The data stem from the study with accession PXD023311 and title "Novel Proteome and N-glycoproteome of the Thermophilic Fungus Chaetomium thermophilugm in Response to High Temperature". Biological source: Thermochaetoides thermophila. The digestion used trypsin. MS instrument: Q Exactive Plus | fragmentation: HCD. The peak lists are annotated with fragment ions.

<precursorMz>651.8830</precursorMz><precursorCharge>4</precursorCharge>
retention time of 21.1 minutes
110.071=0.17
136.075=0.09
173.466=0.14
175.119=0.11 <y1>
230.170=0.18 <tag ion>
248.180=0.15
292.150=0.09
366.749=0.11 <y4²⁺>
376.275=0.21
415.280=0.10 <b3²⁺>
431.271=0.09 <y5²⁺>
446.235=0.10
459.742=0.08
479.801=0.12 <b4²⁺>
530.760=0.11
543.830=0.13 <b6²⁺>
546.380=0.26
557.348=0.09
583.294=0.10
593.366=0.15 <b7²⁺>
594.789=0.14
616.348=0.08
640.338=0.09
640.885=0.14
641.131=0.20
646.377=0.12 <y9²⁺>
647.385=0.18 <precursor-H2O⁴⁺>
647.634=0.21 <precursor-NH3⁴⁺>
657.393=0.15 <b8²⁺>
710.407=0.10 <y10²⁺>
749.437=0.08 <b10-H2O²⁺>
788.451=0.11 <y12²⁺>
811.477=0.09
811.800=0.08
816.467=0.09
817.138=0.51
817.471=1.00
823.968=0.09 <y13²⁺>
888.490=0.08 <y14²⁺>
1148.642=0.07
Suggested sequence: (tmt)-K(tmt)LEEAGVQTTVEEVTK(tmt)R
How sure: 99%
Calculated mass: 2603.5103 Da | Bonds covered: 9 of 16 | Protein match: Elongation factor 3 (CTHT_0030910, G0S468) | Residues: 529-545 | Organism: Chaetomium thermophilum | Residues whose order the peaks leave open: K1-E3, T9-E12, V14-K16